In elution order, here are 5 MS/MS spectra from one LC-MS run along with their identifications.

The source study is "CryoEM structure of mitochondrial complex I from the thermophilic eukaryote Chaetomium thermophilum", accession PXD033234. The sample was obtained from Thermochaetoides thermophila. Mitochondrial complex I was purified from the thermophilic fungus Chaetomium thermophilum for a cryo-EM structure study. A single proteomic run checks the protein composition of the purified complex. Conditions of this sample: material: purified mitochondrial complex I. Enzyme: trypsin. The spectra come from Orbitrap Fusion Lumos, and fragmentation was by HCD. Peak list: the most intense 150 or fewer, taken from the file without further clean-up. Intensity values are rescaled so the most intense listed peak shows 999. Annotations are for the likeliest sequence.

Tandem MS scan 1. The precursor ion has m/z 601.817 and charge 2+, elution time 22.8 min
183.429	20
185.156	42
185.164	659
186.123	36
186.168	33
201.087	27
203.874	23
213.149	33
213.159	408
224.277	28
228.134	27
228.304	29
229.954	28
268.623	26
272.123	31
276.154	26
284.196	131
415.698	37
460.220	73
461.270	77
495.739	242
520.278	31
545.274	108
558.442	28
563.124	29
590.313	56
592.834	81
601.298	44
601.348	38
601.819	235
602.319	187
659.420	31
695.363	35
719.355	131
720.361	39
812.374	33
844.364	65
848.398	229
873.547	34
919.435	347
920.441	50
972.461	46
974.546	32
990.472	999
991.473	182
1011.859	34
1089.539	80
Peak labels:
919.435	y7
460.220	y7^2
990.472	y8
495.739	y8^2
1089.539	y9
545.274	y9^2
213.159	b2
284.196	b3
972.461	y8-H2O
185.164	a2
601.819	precursor^2
186.168	a2 13C
602.319	precursor^2 13C
920.441	y7 13C
991.473	y8 13C
Rank 1: LVASDYKHNR
Reliability: 0.90
Alternatives: none close
Observed mass: 1201.619 Da

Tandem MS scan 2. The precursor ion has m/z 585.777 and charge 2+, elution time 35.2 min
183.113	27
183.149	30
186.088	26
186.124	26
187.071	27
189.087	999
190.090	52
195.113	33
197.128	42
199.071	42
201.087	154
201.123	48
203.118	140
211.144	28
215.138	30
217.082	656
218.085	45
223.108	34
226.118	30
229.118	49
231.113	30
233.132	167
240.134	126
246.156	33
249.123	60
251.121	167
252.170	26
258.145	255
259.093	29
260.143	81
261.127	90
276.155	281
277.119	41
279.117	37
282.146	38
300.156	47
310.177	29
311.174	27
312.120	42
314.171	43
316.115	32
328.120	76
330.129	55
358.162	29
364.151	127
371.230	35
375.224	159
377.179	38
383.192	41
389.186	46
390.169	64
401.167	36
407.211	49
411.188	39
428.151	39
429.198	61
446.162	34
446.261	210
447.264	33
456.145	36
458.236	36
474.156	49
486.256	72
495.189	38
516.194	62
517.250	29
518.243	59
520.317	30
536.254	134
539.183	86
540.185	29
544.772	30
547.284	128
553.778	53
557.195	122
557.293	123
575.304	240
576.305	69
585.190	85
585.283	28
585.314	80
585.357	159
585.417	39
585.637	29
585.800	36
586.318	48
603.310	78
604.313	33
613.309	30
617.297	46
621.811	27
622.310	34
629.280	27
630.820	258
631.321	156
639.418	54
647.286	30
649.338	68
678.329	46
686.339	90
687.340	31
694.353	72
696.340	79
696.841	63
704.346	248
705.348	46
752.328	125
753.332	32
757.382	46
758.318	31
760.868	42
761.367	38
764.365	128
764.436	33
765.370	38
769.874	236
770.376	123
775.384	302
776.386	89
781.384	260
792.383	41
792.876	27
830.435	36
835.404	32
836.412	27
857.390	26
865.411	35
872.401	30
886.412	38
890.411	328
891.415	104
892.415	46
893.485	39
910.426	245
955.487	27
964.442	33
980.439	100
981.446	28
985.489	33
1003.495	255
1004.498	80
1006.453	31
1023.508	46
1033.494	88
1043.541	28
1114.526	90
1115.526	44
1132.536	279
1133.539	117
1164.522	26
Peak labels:
377.179	y3
547.284	y5
694.353	y6
781.384	y7
910.426	y8
1023.508	y9
261.127	b2
390.169	b3
197.128	b2-CH4SO
617.297	b6-CH4SO
233.132	a2
553.778	precursor-CH4SO^2
Rank 1: M[+15.9949]LESFGLSDR
Reliability: 0.90
Alternatives: none close
Observed mass: 1169.539 Da

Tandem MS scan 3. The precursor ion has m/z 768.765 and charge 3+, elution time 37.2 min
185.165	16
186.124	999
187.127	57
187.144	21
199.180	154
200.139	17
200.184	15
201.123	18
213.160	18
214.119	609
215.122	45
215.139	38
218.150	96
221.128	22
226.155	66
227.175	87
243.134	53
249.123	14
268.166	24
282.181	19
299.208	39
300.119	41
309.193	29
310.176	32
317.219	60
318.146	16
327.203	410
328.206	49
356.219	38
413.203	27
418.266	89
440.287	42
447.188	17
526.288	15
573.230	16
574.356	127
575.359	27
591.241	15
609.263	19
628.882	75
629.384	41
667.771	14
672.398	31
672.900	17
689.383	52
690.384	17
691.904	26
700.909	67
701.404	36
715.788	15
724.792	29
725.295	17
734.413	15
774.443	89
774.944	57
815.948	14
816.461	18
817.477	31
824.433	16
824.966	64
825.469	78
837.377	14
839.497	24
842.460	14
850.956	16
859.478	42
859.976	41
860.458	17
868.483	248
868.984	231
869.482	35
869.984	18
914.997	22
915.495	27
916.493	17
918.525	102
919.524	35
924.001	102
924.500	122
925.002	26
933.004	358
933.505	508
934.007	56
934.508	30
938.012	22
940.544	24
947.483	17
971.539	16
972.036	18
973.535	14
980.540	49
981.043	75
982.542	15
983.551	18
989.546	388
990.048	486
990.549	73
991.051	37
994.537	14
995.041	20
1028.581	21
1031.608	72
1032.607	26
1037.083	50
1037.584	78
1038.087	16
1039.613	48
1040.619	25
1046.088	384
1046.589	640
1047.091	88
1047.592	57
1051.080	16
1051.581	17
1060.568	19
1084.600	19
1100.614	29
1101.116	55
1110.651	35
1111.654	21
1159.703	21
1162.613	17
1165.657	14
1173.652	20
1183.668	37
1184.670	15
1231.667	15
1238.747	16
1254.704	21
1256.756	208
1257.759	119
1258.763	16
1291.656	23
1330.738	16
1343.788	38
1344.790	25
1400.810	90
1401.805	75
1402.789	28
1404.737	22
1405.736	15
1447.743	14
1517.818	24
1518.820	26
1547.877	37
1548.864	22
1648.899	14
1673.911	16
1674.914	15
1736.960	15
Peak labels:
218.150	y2
317.219	y3
418.266	y4
574.356	y6
689.383	y7
817.477	y8
918.525	y9
1031.608	y10
1159.703	y11
1256.756	y12
628.882	y12^2
1343.788	y13
672.398	y13^2
1400.810	y14
700.909	y14^2
1547.877	y15
774.443	y15^2
824.966	y16^2
868.483	y17^2
933.004	y18^2
989.546	y19^2
1046.088	y20^2
214.119	b2
327.203	b3
440.287	b4
994.537	b19^2
200.139	y2-H2O
201.123	y2-NH3
1238.747	y12-H2O
691.904	y14-H2O^2
816.461	y16-NH3^2
859.478	y17-H2O^2
924.001	y18-H2O^2
980.540	y19-H2O^2
1037.083	y20-H2O^2
1037.584	y20-NH3^2
309.193	b3-H2O
310.176	b3-NH3
186.124	a2
299.208	a3
185.165	internal-VL-CO
187.144	internal-IT-CO
199.180	internal-LI-CO
213.160	internal-VL
215.139	internal-IT
221.128	internal-TF-CO
226.155	internal-PK
227.175	internal-LI
243.134	internal-IE
249.123	internal-TF
356.219	internal-LIE
187.127	a2 13C
200.184	internal-LI-CO 13C
215.122	b2 13C
328.206	b3 13C
575.359	y6 13C
629.384	y12^2 13C
672.900	y13^2 13C
690.384	y7 13C
774.944	y15^2 13C
825.469	y16^2 13C
859.976	y17-H2O^2 13C
868.984	y17^2 13C
869.482	y17^2 13C2
869.984	y17^2 13C3
919.524	y9 13C
924.500	y18-H2O^2 13C
925.002	y18-H2O^2 13C2
933.505	y18^2 13C
934.007	y18^2 13C2
934.508	y18^2 13C3
981.043	y19-H2O^2 13C
990.048	y19^2 13C
990.549	y19^2 13C2
991.051	y19^2 13C3
995.041	b19^2 13C
1032.607	y10 13C
1038.087	y20-NH3^2 13C
1046.589	y20^2 13C
1047.091	y20^2 13C2
1047.592	y20^2 13C3
1257.759	y12 13C
1258.763	y12 13C2
1344.790	y13 13C
1401.805	y14 13C
Rank 1: NVLIESTFGSPKITKDGVTVAK
Reliability: 0.99
Alternatives: none close
Observed mass: 2303.273 Da

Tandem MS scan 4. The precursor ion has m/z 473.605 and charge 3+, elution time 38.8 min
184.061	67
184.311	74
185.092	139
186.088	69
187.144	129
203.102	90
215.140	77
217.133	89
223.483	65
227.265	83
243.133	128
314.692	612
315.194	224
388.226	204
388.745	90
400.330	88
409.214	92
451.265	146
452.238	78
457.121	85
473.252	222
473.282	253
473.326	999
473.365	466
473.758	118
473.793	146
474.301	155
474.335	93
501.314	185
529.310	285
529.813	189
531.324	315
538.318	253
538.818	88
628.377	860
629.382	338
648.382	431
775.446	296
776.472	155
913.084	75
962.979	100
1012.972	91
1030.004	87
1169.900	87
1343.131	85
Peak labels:
501.314	y4
648.382	y5
776.472	y6
388.745	y6^2
538.318	y9^2
529.310	y9-H2O^2
203.102	a2
529.813	y9-H2O^2 13C
538.818	y9^2 13C
Rank 1: ETIEGIKFNIVR
Reliability: 0.90
Alternatives: none close
Observed mass: 1417.793 Da

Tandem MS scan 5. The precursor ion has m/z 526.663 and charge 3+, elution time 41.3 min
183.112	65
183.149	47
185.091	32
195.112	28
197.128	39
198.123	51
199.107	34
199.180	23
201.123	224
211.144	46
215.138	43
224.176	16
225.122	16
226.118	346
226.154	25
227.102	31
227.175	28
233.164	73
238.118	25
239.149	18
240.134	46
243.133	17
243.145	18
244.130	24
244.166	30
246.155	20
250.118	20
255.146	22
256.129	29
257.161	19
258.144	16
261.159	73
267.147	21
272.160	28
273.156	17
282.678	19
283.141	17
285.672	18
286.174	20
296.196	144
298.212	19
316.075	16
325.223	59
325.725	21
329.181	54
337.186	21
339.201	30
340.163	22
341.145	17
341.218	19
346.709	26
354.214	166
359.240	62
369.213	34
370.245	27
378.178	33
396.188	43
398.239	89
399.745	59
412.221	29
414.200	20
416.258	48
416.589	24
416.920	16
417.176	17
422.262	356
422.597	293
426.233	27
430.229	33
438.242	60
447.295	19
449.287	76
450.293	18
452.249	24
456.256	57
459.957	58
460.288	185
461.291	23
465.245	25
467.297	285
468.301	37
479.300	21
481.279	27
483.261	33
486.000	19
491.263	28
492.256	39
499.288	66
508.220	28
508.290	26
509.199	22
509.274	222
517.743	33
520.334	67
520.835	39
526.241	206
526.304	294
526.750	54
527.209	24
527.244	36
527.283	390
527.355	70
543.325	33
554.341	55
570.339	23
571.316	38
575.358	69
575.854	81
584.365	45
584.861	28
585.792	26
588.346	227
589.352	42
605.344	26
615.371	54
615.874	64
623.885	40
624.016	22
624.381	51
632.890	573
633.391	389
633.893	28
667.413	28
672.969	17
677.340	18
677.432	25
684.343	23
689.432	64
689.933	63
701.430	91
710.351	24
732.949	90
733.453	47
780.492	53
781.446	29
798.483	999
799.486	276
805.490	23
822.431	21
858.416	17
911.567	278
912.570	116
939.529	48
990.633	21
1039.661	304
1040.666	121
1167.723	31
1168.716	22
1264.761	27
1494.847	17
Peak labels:
246.155	y2
359.240	y3
460.288	y4
588.346	y5
701.430	y6
798.483	y7
399.745	y7^2
911.567	y8
1039.661	y9
520.334	y9^2
1167.723	y10
584.365	y10^2
1264.761	y11
632.890	y11^2
422.262	y11^3
689.432	y12^2
459.957	y12^3
732.949	y13^2
201.123	b2
667.413	b6
780.492	b7
990.633	b9
570.339	y5-H2O
571.316	y5-NH3
285.672	y5-H2O^2
575.358	y10-H2O^2
575.854	y10-NH3^2
623.885	y11-H2O^2
624.381	y11-NH3^2
183.112	b2-H2O
296.196	b3-H2O
183.149	internal-LP-CO
197.128	internal-TL-H2O
198.123	internal-PQ-CO
211.144	internal-LP
215.138	internal-TL
226.118	internal-PQ
257.161	internal-QK
286.174	internal-TLA
339.201	internal-LPQ
354.214	internal-PQK
370.245	internal-QKL
426.233	internal-SLPQ
467.297	internal-LPQK
677.432	internal-PQKLPL
422.597	y11^3 13C
461.291	y4 13C
468.301	internal-LPQK 13C
520.835	y9^2 13C
584.861	y10^2 13C
589.352	y5 13C
633.391	y11^2 13C
633.893	y11^2 13C2
689.933	y12^2 13C
733.453	y13^2 13C
799.486	y7 13C
912.570	y8 13C
1040.666	y9 13C
1168.716	y10 13C
Rank 1: LSLPQKLPLQTLAR
Reliability: 0.99
Alternatives: none close
Observed mass: 1576.967 Da